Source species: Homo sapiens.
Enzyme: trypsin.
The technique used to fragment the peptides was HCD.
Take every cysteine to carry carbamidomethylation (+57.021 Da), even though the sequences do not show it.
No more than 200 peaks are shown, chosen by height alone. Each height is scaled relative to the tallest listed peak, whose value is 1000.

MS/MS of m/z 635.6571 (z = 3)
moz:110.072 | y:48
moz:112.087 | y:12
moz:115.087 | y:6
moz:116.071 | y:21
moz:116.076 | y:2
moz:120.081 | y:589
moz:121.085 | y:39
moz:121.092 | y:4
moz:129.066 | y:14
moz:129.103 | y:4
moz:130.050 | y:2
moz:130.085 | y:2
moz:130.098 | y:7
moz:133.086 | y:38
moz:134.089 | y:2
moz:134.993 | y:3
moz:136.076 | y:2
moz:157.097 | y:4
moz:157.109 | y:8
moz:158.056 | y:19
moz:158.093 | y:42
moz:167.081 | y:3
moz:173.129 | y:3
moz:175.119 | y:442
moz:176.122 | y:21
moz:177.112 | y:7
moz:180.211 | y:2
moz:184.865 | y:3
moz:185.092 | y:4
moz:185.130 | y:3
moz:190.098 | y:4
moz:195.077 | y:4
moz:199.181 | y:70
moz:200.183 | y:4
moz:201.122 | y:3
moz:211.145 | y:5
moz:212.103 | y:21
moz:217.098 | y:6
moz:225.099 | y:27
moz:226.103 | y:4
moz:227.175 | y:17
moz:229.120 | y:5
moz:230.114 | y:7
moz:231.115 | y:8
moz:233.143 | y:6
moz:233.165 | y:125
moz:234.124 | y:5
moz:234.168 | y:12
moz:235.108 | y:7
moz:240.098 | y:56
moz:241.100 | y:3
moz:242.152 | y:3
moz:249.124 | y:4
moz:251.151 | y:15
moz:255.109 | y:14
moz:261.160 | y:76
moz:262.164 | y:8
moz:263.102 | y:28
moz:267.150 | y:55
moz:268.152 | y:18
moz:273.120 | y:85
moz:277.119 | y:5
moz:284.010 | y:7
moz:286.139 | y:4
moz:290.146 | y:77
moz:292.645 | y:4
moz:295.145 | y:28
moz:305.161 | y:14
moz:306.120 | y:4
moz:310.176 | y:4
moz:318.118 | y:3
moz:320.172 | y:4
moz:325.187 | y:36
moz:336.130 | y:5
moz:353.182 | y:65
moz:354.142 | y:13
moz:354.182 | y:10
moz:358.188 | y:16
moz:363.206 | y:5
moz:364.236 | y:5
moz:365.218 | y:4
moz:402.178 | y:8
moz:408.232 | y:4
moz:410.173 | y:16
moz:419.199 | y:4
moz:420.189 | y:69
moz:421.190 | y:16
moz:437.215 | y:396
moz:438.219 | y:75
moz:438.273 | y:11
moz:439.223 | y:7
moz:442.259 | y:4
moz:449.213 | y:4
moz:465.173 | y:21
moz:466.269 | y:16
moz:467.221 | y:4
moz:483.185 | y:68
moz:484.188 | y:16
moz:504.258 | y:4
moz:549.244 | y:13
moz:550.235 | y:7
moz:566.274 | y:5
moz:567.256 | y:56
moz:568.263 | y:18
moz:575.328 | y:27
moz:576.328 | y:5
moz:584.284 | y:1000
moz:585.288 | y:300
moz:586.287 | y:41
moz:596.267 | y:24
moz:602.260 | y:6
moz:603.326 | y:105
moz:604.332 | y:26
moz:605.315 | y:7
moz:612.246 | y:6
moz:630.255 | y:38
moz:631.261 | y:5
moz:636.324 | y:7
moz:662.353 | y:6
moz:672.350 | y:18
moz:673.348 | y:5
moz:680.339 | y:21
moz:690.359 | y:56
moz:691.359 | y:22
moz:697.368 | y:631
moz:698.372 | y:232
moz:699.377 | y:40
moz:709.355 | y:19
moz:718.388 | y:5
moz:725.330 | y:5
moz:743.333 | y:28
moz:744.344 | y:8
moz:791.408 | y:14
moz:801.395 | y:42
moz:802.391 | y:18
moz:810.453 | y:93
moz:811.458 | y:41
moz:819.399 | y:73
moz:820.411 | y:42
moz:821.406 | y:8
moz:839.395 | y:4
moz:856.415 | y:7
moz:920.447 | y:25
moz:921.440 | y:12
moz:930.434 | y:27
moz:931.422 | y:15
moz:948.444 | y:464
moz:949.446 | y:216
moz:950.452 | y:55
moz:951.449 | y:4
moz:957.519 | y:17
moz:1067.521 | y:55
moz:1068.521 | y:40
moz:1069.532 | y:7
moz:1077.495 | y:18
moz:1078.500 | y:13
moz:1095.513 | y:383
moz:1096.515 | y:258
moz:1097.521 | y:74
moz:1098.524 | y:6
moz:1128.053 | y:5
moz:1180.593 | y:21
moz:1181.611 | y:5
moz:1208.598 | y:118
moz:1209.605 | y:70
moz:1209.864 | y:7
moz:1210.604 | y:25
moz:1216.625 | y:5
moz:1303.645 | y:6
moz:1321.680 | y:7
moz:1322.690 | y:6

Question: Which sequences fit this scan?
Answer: [-17.0265]-QQILHSEEFLIFFDR, confident

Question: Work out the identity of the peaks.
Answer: {"175.12": "y1", "290.15": "y2", "437.22": "y3", "584.28": "y4", "292.65": "y4++", "697.37": "y5", "810.45": "y6", "957.52": "y7", "240.10": "b2", "353.18": "b3", "466.27": "b4", "603.33": "b5", "690.36": "b6", "819.40": "b7", "948.44": "b8", "1095.51": "b9", "1208.60": "b10", "1321.68": "b11", "157.11": "y1-H2O", "158.09": "y1-NH3", "273.12": "y2-NH3", "420.19": "y3-NH3", "566.27": "y4-H2O", "567.26": "y4-NH3", "680.34": "y5-NH3", "672.35": "b6-H2O", "801.40": "b7-H2O", "930.43": "b8-H2O", "931.42": "b8-NH3", "1077.50": "b9-H2O", "212.10": "a2", "325.19": "a3", "438.27": "a4", "575.33": "a5", "791.41": "a7", "920.45": "a8", "1067.52": "a9", "199.18": "internal IL-CO", "225.10": "internal HS", "227.18": "internal IL", "233.17": "internal FL-CO", "235.11": "internal FD-CO", "242.15": "internal QI", "249.12": "internal EF-CO", "251.15": "internal LH", "261.16": "internal FL", "263.10": "internal FD", "267.15": "internal FF-CO", "277.12": "internal EF", "295.15": "internal FF", "336.13": "internal HSE-H2O", "354.14": "internal HSE", "364.24": "internal ILH", "408.23": "internal IFF", "410.17": "internal FFD", "483.19": "internal HSEE", "110.07": "H immonium", "112.09": "R-NH3 immonium", "120.08": "F immonium", "121.09": "F immonium iso1", "176.12": "y1 iso1", "200.18": "internal IL-CO iso1", "226.10": "internal HS iso1", "234.17": "internal FL-CO iso1", "241.10": "b2 iso1", "262.16": "internal FL iso1", "268.15": "internal FF-CO iso1", "354.18": "b3 iso1", "421.19": "y3-NH3 iso1", "438.22": "y3 iso1", "439.22": "y3 iso2", "484.19": "internal HSEE iso1", "568.26": "y4-NH3 iso1", "576.33": "a5 iso1", "585.29": "y4 iso1", "586.29": "y4 iso2", "604.33": "b5 iso1", "673.35": "b6-H2O iso1", "691.36": "b6 iso1", "698.37": "y5 iso1", "699.38": "y5 iso2", "802.39": "b7-H2O iso1", "811.46": "y6 iso1", "949.45": "b8 iso1", "950.45": "b8 iso2", "951.45": "b8 iso3", "1068.52": "a9 iso1", "1069.53": "a9 iso2", "1078.50": "b9-H2O iso1", "1096.52": "b9 iso1", "1097.52": "b9 iso2", "1098.52": "b9 iso3", "1209.61": "b10 iso1", "1210.60": "b10 iso2", "1322.69": "b11 iso1"}

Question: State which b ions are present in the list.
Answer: b2, b3, b4, b5, b6, b7, b8, b9, b10 and b11.

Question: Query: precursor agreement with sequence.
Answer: Calculated m/z: 635.6562; error: +1.4 ppm.